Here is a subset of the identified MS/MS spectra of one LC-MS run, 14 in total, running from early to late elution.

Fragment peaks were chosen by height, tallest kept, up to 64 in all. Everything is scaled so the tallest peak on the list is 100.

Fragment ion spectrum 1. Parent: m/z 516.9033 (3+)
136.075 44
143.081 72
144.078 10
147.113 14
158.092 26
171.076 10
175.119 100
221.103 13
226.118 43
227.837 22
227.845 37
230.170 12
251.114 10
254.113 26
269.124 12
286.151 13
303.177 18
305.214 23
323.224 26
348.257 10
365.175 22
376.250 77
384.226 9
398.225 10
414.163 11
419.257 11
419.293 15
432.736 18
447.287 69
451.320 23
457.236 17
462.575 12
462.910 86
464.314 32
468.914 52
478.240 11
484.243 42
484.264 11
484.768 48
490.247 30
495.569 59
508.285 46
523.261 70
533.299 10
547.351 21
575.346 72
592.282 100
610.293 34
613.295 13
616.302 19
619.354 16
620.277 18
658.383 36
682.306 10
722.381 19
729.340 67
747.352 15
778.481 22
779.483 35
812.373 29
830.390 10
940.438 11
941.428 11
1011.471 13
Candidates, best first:
1) [+304.2071]-AAQM[+15.9949]HS[+79.9663]GYQR, confident
Share of listed intensity explained: 48%; Bond coverage: 7 of 9; Species: Homo sapiens
Fragment matches: {"175.119": "y1", "592.282": "y5-H3PO4", "376.250": "b1", "575.346": "b3", "523.261": "y4", "447.287": "b2", "729.340": "y6-H3PO4", "495.569": "precursor-CH4SO 3+", "136.075": "imm. Y", "484.243": "precursor-H3PO4 3+", "658.383": "b4-CH4SO", "158.092": "y1-NH3", "305.214": "intact tag", "365.175": "y6-H3PO4 2+", "547.351": "a3", "722.381": "b4", "303.177": "y2", "419.293": "a2", "286.151": "y2-NH3", "414.163": "y6 2+", "348.257": "a1"}

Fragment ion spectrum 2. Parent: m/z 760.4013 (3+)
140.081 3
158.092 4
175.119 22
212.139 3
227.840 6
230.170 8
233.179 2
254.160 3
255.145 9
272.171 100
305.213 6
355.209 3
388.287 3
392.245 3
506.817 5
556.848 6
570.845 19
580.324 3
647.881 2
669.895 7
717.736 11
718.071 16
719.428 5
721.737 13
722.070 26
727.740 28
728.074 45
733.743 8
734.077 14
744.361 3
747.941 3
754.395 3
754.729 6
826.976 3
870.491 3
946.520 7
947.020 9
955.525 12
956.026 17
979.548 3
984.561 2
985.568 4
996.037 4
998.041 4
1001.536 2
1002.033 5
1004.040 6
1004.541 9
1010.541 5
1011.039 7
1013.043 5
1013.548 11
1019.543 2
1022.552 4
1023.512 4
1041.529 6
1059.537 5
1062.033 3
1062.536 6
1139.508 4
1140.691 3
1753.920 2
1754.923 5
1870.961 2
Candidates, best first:
1) [+304.2071]-SSTK[+304.2071]QPTVGGTSST[+79.9663]PR, fairly confident
Share of listed intensity explained: 58%; Bond coverage: 11 of 15; Species: Homo sapiens
Fragment matches: {"272.171": "y2", "728.074": "precursor-H3PO4 3+ iso1", "727.740": "precursor-H3PO4 3+", "175.119": "y1", "570.845": "b5 2+", "956.026": "b14-H3PO4 2+ iso1", "955.525": "b14-H3PO4 2+", "255.145": "y2-NH3", "669.895": "b7 2+", "754.729": "precursor-NH3 3+", "1041.529": "y11-H3PO4", "305.213": "intact tag", "719.428": "b8 2+", "506.817": "b4 2+", "158.092": "y1-NH3", "1139.508": "y11", "870.491": "b12 2+", "355.209": "y3-H3PO4", "754.395": "precursor-H2O 3+", "392.245": "b1", "826.976": "b11 2+", "747.941": "b9 2+", "580.324": "b3", "1140.691": "b5", "744.361": "y8-H3PO4", "254.160": "y2-H2O"}

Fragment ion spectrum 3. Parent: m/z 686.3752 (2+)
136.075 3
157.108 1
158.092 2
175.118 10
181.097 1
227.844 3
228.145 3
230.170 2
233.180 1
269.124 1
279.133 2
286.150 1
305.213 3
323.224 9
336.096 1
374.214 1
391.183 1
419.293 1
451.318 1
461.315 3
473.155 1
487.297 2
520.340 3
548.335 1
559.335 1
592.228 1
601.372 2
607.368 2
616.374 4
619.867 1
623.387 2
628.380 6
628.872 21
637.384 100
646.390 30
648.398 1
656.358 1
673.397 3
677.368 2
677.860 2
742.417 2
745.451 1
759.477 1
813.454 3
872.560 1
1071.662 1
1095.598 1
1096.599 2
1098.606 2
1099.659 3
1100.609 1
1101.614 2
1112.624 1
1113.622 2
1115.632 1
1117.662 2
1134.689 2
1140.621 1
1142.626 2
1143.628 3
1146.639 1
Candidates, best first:
1) [+304.2071]-RAS[+79.9663]SVLAQR, confident
Share of listed intensity explained: 51%; Bond coverage: 5 of 8; Species: Homo sapiens
Fragment matches: {"637.384": "precursor-H3PO4 2+", "175.118": "y1", "813.454": "y8-H3PO4", "673.397": "y6", "461.315": "b1", "305.213": "intact tag", "1099.659": "b8-H3PO4", "601.372": "b3-H3PO4", "158.092": "y1-NH3", "487.297": "y4", "677.860": "precursor-NH3 2+", "677.368": "precursor-H2O 2+", "742.417": "y7-H3PO4", "374.214": "y3", "286.150": "y2-NH3", "157.108": "y1-H2O"}

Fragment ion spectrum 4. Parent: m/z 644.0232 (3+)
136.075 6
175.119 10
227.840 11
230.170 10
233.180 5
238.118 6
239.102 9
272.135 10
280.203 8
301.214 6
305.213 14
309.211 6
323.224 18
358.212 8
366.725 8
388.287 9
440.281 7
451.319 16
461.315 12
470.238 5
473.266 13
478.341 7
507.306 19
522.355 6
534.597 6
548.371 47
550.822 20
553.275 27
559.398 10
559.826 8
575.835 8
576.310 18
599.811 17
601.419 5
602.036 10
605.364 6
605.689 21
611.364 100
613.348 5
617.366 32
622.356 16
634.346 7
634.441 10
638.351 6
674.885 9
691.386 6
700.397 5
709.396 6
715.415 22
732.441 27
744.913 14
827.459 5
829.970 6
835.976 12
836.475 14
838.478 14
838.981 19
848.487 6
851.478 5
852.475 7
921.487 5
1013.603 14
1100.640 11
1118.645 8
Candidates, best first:
1) [+304.2071]-RRDPPFQT[+79.9663]PK[+304.2071], confident
Share of listed intensity explained: 39%; Bond coverage: 5 of 9; Species: Homo sapiens
Fragment matches: {"611.364": "precursor-H3PO4 3+", "548.371": "y2", "732.441": "b3", "715.415": "b3-NH3", "550.822": "y7-H3PO4 2+", "599.811": "y7 2+", "451.319": "y1", "305.213": "intact tag", "461.315": "b1", "1100.640": "y7-H3PO4", "358.212": "b3-NH3 2+", "366.725": "b3 2+", "309.211": "b2 2+", "638.351": "precursor-NH3 3+", "691.386": "b9-H3PO4 2+", "470.238": "internal PPFQ"}

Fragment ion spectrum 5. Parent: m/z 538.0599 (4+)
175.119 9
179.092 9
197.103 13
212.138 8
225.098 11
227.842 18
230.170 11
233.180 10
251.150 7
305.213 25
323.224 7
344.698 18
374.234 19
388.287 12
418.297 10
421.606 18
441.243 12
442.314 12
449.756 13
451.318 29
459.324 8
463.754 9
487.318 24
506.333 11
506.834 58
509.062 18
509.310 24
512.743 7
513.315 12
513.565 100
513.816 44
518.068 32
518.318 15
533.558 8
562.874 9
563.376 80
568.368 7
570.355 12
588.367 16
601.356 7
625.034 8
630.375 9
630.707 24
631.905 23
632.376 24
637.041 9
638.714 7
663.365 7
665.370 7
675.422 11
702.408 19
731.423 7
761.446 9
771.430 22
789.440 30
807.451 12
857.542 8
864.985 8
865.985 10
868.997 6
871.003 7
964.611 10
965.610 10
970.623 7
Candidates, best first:
1) [+304.2071]-S[+79.9663]LTNSHLEK[+304.2071]K[+304.2071], fairly confident
Share of listed intensity explained: 51%; Bond coverage: 6 of 9; Species: Homo sapiens
Fragment matches: {"513.565": "precursor-H3PO4 4+", "563.376": "y4 2+", "506.834": "y3 2+", "513.816": "precursor-H3PO4 4+ iso1", "789.440": "b5-H3PO4", "451.318": "y1", "305.213": "intact tag", "487.318": "b2-H3PO4", "631.905": "y5 2+", "702.408": "b4-H3PO4", "421.606": "y5 3+", "588.367": "b3-H3PO4", "197.103": "internal SH-CO", "442.314": "y2 2+", "225.098": "internal SH", "675.422": "y6 2+", "463.754": "b6-H3PO4 2+", "533.558": "precursor-H2O 4+", "251.150": "internal HL", "512.743": "b6 2+"}

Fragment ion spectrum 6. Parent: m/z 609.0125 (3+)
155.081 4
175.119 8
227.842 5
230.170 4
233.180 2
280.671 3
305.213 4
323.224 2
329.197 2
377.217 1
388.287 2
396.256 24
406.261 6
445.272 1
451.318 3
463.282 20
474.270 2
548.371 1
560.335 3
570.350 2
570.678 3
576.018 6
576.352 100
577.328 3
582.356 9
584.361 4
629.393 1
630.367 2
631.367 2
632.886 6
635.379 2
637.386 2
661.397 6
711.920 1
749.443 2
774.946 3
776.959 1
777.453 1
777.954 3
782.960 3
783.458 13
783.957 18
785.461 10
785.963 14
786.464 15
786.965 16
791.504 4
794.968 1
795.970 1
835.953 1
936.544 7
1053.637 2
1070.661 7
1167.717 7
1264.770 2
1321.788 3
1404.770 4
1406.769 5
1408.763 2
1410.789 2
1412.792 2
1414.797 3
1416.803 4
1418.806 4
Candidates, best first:
1) [+304.2071]-TGPPPIS[+79.9663]PSK[+304.2071]R, confident
Share of listed intensity explained: 53%; Bond coverage: 5 of 10; Species: Homo sapiens
Fragment matches: {"576.352": "precursor-H3PO4 3+", "396.256": "y4 2+", "463.282": "b2", "175.119": "y1", "936.544": "b7-H3PO4", "1167.717": "y8-H3PO4", "1070.661": "y7-H3PO4", "632.886": "y9-H3PO4 2+", "661.397": "y10-H3PO4 2+", "406.261": "b1", "791.504": "y4", "305.213": "intact tag", "584.361": "y8-H3PO4 2+", "155.081": "internal GP", "560.335": "b3", "1321.788": "y10-H3PO4", "1264.770": "y9-H3PO4", "445.272": "b2-H2O"}

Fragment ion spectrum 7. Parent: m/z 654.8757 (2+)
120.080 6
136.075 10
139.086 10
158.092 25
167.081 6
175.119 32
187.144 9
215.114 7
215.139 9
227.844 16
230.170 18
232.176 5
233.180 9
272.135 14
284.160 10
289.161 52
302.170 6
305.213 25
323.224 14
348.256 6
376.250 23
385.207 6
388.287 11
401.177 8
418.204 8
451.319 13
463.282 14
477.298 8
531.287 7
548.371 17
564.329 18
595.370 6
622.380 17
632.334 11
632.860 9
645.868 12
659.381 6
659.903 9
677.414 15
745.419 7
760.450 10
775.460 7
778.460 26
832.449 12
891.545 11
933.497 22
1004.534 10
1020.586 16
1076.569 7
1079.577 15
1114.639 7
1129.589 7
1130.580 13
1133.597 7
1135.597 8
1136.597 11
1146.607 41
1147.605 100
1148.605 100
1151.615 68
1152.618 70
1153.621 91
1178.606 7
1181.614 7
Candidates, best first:
1) [+304.2071]-ATSLTLEGGR, confident
Share of listed intensity explained: 33%; Bond coverage: 8 of 9; Species: Homo sapiens
Fragment matches: {"289.161": "y3", "175.119": "y1", "778.460": "b5", "158.092": "y1-NH3", "305.213": "intact tag", "376.250": "b1", "933.497": "y9", "564.329": "b3", "1020.586": "b7", "677.414": "b4", "272.135": "y3-NH3", "645.868": "precursor-H2O 2+", "832.449": "y8", "891.545": "b6", "632.334": "y6", "284.160": "internal TSL-H2O", "760.450": "b5-H2O", "477.298": "b2", "418.204": "y4", "401.177": "y4-NH3", "745.419": "y7", "215.114": "y2-NH3", "531.287": "y5", "348.256": "a1", "302.170": "internal TSL"}

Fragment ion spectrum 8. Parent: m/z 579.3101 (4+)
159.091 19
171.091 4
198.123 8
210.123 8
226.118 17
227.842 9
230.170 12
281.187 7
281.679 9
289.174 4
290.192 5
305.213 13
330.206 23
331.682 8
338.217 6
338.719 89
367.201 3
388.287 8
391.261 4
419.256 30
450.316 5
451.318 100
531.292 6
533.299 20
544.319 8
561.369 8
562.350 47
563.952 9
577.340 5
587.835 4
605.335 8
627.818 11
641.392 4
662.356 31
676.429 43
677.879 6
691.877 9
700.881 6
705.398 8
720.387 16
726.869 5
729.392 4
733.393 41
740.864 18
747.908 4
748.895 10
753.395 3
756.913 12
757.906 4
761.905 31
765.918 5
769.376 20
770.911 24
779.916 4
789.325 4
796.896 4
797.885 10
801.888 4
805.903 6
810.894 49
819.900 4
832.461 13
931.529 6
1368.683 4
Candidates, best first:
1) [+304.2071]-NWGAVVRS[+79.9663]PEGTPQK[+304.2071], confident
Share of listed intensity explained: 74%; Bond coverage: 13 of 14; Species: Homo sapiens
Fragment matches: {"451.318": "y1", "338.719": "y3 2+", "810.894": "b12-H2O 2+", "562.350": "y2-NH3", "676.429": "y3", "733.393": "b4", "662.356": "b3", "419.256": "b1", "770.911": "b12-H3PO4 2+", "330.206": "y3-NH3 2+", "769.376": "b11 2+", "159.091": "imm. W", "740.864": "b10 2+", "226.118": "internal PQ", "720.387": "b11-H3PO4 2+", "305.213": "intact tag", "832.461": "b5", "627.818": "b8 2+", "691.877": "b10-H3PO4 2+", "281.679": "y2-NH3 2+", "544.319": "b7 2+", "561.369": "y2-H2O", "198.123": "internal PQ-CO", "605.335": "b2", "705.398": "a4", "931.529": "b6", "290.192": "y2 2+", "577.340": "a2", "819.900": "b12 2+", "391.261": "a1"}

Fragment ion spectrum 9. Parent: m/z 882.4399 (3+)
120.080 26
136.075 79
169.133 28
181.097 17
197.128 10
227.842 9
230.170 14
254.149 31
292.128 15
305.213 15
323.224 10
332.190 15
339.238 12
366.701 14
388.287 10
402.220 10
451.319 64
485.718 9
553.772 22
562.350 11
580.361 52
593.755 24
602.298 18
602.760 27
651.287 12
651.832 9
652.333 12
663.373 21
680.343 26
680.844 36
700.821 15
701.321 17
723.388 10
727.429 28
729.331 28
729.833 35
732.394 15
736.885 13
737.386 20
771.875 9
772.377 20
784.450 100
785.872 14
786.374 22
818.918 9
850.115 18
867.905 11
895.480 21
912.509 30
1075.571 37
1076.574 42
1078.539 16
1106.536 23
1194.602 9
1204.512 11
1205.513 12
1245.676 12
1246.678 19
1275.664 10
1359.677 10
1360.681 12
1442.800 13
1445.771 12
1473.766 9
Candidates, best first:
1) [+304.2071]-RSDS[+79.9663]ASSEPVGIYQGFEK[+304.2071], confident
Share of listed intensity explained: 82%; Bond coverage: 11 of 17; Species: Homo sapiens
Fragment matches: {"784.450": "y4", "136.075": "imm. Y", "451.319": "y1", "580.361": "y2", "1076.574": "y6 iso1", "1075.571": "y6", "680.844": "b11-H3PO4 2+ iso1", "729.833": "b11 2+ iso1", "254.149": "internal PVG", "912.509": "y5", "729.331": "b11 2+", "727.429": "y3", "169.133": "internal PV-CO", "602.760": "b8 2+", "120.080": "imm. F", "680.343": "b11-H3PO4 2+", "593.755": "b8-H2O 2+", "1106.536": "b8-H3PO4", "553.772": "b8-H3PO4 2+", "786.374": "b12 2+ iso1", "895.480": "y5-NH3", "663.373": "b3", "737.386": "b12-H3PO4 2+ iso1", "602.298": "b9-H3PO4 2+", "701.321": "b10 2+ iso1", "292.128": "internal YQ", "305.213": "intact tag", "700.821": "b10 2+", "732.394": "b4-H3PO4", "332.190": "b3 2+", "785.872": "b12 2+", "366.701": "b4-H3PO4 2+", "736.885": "b12-H3PO4 2+", "651.287": "b9 2+", "1360.681": "b11-H3PO4 iso1", "1205.513": "b8 iso1", "1245.676": "y8", "652.333": "b10-H3PO4 2+ iso1", "1204.512": "b8", "562.350": "y2-H2O", "197.128": "internal PV", "1359.677": "b11-H3PO4", "402.220": "b5-H3PO4 2+", "485.718": "b6-H2O 2+", "651.832": "b10-H3PO4 2+"}

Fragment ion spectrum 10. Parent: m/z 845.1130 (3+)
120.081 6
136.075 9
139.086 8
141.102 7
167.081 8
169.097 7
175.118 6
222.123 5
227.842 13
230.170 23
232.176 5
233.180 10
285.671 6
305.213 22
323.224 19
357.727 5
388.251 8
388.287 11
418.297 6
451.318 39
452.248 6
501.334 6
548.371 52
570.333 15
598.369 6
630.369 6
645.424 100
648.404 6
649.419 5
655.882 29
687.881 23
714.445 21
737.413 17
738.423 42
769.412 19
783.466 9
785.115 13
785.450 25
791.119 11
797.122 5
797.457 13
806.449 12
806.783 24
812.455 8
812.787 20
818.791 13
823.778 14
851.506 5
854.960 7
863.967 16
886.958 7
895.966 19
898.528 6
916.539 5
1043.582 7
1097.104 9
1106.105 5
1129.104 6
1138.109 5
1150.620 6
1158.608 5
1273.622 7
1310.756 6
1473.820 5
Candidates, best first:
1) [+304.2071]-M[+15.9949]LFK[+304.2071]DDYPSS[+79.9663]PPK[+304.2071], confident
Share of listed intensity explained: 46%; Bond coverage: 7 of 12; Species: Homo sapiens
Fragment matches: {"645.424": "y3", "548.371": "y2", "451.318": "y1", "687.881": "b6 2+", "305.213": "intact tag", "714.445": "y4-H3PO4", "812.787": "precursor-H3PO4 3+ iso1", "769.412": "b7 2+", "895.966": "b10-H3PO4 2+", "823.778": "precursor-CH4SO 3+", "136.075": "imm. Y", "812.455": "precursor-H3PO4 3+", "120.081": "imm. F", "648.404": "b3-CH4SO", "452.248": "b1", "501.334": "b2-CH4SO", "1310.756": "b6-CH4SO", "630.369": "b5 2+", "898.528": "y6-H3PO4", "1473.820": "b7-CH4SO", "357.727": "y4-H3PO4 2+"}

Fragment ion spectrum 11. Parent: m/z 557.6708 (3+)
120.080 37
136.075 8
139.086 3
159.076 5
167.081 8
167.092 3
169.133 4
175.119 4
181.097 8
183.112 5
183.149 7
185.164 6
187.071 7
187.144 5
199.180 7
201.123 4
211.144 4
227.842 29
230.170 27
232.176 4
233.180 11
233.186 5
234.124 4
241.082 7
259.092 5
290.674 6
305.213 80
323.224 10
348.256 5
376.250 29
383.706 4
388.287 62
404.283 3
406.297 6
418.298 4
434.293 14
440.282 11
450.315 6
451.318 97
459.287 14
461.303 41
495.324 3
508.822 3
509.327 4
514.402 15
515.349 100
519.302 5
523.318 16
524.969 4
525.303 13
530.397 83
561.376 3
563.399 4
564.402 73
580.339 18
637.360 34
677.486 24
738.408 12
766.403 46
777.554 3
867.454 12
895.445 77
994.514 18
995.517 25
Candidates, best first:
1) [+304.2071]-AFGGEEVILK[+304.2071], confident
Share of listed intensity explained: 52%; Bond coverage: 9 of 9; Species: Homo sapiens
Fragment matches: {"451.318": "y1", "305.213": "intact tag", "895.445": "b6", "564.402": "y2", "766.403": "b5", "120.080": "imm. F", "637.360": "b4", "376.250": "b1", "677.486": "y3", "994.514": "b7", "580.339": "b3", "523.318": "b2", "434.293": "y1-NH3", "867.454": "a6", "738.408": "a5", "241.082": "internal EE-H2O", "187.071": "internal GE", "259.092": "internal EE", "159.076": "internal GE-CO", "348.256": "a1", "509.327": "y6-H2O 2+ iso1", "508.822": "y6-H2O 2+", "495.324": "a2"}

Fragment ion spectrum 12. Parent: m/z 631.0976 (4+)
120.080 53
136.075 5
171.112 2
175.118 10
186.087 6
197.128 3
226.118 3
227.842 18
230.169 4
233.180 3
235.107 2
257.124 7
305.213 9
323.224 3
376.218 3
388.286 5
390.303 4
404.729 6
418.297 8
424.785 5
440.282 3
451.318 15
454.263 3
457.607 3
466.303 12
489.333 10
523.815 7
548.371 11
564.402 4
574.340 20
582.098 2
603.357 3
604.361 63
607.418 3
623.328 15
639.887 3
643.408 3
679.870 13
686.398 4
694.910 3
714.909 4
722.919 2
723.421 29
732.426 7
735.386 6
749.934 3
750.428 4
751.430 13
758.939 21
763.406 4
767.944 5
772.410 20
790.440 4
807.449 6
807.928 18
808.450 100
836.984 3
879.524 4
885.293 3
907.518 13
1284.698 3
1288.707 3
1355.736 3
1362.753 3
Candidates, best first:
1) [+304.2071]-LADFGVAGQLTDT[+79.9663]QIK[+304.2071]R, confident
Share of listed intensity explained: 76%; Bond coverage: 12 of 16
Fragment matches: {"808.450": "b5", "604.361": "b3", "120.080": "imm. F", "723.421": "y10-H3PO4 2+", "758.939": "y11-H3PO4 2+", "772.410": "y10 2+", "574.340": "y7-H3PO4 2+", "807.928": "y11 2+", "623.328": "y7 2+", "907.518": "b6", "751.430": "b4", "679.870": "y8 2+", "466.303": "y5-H3PO4 2+", "489.333": "b2", "175.118": "y1", "305.213": "intact tag", "418.297": "b1", "523.815": "y6-H3PO4 2+", "257.124": "internal AGQ", "735.386": "y9-NH3 2+", "186.087": "internal GQ", "424.785": "y4 2+", "763.406": "y10-H2O 2+", "879.524": "a6", "390.303": "a1", "790.440": "b5-H2O", "694.910": "y9-H3PO4 2+", "836.984": "y13-H3PO4 2+", "607.418": "y2", "171.112": "internal VA"}

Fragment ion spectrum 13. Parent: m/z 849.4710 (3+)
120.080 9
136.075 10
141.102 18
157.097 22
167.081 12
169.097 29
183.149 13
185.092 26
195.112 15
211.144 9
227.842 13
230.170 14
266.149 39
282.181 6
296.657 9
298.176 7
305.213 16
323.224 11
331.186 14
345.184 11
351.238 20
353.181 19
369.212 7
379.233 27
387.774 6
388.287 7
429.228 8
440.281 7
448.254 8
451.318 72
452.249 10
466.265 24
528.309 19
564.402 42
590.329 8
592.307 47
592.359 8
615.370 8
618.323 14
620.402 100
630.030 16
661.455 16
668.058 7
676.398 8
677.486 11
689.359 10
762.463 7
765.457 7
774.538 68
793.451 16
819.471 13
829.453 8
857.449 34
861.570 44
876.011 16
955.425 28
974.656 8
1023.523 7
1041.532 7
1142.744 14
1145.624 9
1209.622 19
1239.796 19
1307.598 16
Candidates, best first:
1) [+304.2071]-M[+15.9949]AS[+79.9663]PPAPSPAPPAISPIIK[+304.2071], confident
Share of listed intensity explained: 72%; Bond coverage: 10 of 18; Species: Homo sapiens
Fragment matches: {"620.402": "y9 2+", "451.318": "y1", "774.538": "y4", "592.307": "b3-H3PO4", "861.570": "y5", "564.402": "y2", "266.149": "internal PPA", "857.449": "b6-H3PO4", "169.097": "internal PA", "955.425": "b6", "379.233": "internal PPAI", "185.092": "internal PS", "466.265": "internal PPAIS", "157.097": "internal PS-CO", "353.181": "internal PAPS", "1239.796": "y9", "1209.622": "b10-H3PO4", "141.102": "internal PA-CO", "1307.598": "b10", "305.213": "intact tag", "195.112": "internal PP", "1142.744": "y8", "183.149": "internal PI-CO", "167.081": "internal PS-H2O", "677.486": "y3", "452.249": "b1", "689.359": "b4-H3PO4", "211.144": "internal PI", "974.656": "y6", "1041.532": "b8-H3PO4", "298.176": "internal ISP", "369.212": "internal PAIS", "387.774": "y4 2+", "282.181": "internal PAI"}

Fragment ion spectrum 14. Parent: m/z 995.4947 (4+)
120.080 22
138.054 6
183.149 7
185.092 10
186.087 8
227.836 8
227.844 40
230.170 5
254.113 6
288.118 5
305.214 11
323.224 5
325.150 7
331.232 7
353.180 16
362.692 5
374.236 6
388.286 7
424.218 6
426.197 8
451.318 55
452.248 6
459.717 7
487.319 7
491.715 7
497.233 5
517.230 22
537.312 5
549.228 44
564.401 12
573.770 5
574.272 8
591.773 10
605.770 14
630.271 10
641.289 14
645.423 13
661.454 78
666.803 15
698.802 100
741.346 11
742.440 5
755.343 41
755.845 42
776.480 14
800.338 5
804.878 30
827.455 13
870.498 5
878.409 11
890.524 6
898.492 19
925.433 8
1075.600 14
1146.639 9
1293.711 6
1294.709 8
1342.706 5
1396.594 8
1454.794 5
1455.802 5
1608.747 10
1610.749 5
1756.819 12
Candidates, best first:
1) [+304.2071]-M[+15.9949]YHDDDLADLVFPSSATADTSIFAGQNDPLK[+304.2071], confident
Share of listed intensity explained: 64%; Bond coverage: 17 of 30; Species: Homo sapiens
Fragment matches: {"698.802": "b9 2+", "661.454": "y3", "451.318": "y1", "549.228": "b6 2+", "755.845": "b10 2+ iso1", "755.343": "b10 2+", "804.878": "b11 2+", "120.080": "imm. F", "776.480": "y4", "641.289": "b8 2+", "605.770": "b7 2+", "1075.600": "y7", "564.401": "y2", "305.214": "intact tag", "878.409": "b12 2+", "185.092": "internal PS", "1608.747": "b11", "1146.639": "y8", "186.087": "internal GQ", "1294.709": "y9 iso1", "1396.594": "b9", "491.715": "b5 2+", "331.232": "y3 2+", "452.248": "b1", "890.524": "y5", "1293.711": "y9", "288.118": "internal TAD"}

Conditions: Sample organism: Homo sapiens. The sample: method: TMTpro 18-plex, Orbitrap HCD MS2. Proteolysis: trypsin. Fragmentation | HCD.